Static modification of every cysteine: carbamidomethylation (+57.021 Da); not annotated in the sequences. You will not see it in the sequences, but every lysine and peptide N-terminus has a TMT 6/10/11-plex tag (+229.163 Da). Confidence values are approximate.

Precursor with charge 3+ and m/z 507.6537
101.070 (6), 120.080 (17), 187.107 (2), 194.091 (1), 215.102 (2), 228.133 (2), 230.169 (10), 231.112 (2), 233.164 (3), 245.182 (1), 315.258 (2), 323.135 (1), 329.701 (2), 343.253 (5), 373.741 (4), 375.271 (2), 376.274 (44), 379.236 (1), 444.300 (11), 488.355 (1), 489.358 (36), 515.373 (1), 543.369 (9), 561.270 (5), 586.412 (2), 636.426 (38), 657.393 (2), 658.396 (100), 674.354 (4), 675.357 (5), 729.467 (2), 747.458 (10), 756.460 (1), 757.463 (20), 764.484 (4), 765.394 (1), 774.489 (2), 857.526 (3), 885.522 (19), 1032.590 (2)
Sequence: LTVDVQFLK (high, 99%)
PTMs: only the fixed ones
Calculated monoisotopic mass: 1519.9380 Da
Share of listed intensity explained: 90%
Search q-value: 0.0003
Measured neutral mass: 1519.939 Da
Annotation:
| m/z | ion |
|---|---|
| 376.274 | y1 |
| 489.358 | y2 |
| 245.182 | y2^2+ |
| 636.426 | y3 |
| 764.484 | y4 |
| 343.253 | b1 |
| 444.300 | b2 |
| 543.369 | b3 |
| 658.396 | b4 |
| 757.463 | b5 |
| 885.522 | b6 |
| 1032.590 | b7 |
| 747.458 | y4-NH3 |
| 315.258 | a1 |
| 515.373 | a3 |
| 729.467 | a5 |
| 857.526 | a6 |
| 187.107 | int VD-CO |
| 215.102 | int VD |
| 228.133 | int VQ |
| 101.070 | imm(Q) |
| 120.080 | imm(F) |
| 230.169 | intact tag |

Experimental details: In terms of species, the sample is from Felis catus. Experimental condition: material: kidney cortex. Cleaved with trypsin. For these measurements the instrument was Orbitrap Fusion Lumos.